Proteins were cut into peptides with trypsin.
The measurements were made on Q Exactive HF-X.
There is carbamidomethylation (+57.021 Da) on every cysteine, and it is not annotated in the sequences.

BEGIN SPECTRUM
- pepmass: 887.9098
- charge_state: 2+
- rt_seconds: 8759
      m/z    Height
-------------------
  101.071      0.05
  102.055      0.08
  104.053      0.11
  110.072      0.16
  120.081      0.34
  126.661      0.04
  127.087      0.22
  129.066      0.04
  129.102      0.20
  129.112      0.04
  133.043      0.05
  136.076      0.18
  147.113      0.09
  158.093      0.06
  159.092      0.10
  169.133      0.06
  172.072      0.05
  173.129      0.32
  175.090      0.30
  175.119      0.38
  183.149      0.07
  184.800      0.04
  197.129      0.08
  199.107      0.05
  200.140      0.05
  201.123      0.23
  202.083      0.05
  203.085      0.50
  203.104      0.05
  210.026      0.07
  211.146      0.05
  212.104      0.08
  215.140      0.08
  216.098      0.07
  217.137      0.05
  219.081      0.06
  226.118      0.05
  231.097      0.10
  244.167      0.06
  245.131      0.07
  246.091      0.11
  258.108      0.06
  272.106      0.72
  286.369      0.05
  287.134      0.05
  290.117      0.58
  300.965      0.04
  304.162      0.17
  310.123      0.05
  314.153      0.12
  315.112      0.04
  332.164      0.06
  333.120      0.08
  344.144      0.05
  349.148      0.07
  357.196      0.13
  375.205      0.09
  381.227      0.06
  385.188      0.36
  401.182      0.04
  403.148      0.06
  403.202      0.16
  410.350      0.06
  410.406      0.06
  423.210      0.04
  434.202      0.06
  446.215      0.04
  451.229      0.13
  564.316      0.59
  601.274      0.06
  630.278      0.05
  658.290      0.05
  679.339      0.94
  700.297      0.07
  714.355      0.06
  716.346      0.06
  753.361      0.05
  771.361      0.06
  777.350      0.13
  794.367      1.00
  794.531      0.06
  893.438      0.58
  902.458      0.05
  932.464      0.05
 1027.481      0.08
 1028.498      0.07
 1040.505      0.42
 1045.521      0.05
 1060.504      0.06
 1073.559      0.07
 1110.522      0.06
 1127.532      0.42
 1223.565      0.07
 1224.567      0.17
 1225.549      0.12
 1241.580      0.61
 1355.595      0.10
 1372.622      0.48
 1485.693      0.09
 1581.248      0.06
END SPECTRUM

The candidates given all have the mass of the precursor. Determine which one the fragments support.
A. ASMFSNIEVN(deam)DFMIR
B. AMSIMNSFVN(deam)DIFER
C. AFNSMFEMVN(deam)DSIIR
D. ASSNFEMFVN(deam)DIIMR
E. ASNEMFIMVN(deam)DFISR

B = AMSIMNSFVN(deam)DIFER. Count the b and y ions that match: 3 for A, 15 for B, 1 for C, 1 for D and 1 for E.

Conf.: confident
Ions assigned: 794.367 [y6], 679.339 [y5], 272.106 [b3-H2O], 1241.580 [y10], 564.316 [y4], 290.117 [b3], 893.438 [y7], 203.085 [b2], 1372.622 [y11], 1040.505 [y8], 1127.532 [y9], 175.119 [y1], 385.188 [b4-H2O], 120.081 [Imm-F], 173.129 [int. SI-CO], 175.090 [a2], 201.123 [int. SI], 1224.567 [y10-NH3], 304.162 [y2], 403.202 [b4], 451.229 [y3], 777.350 [y6-NH3], 314.153 [int. MSI-H2O], 246.091 [int. MN], 104.053 [Imm-M], 1355.595 [y11-NH3], 375.205 [a4], 1485.693 [y12], 102.055 [Imm-E], 333.120 [int. MNS], 1223.565 [y10-H2O], 245.131 [int. IM], 349.148 [int. NSF], 1110.522 [y9-NH3], 332.164 [int. MSI], 219.081 [int. MS], 158.093 [y1-NH3], 434.202 [y3-NH3], 202.083 [int. NS], 630.278 [b6-H2O], 344.144 [int. N(deam)DI], 287.134 [y2-NH3], 217.137 [int. IM-CO], 315.112 [int. MNS-H2O], 129.112 [Imm-R]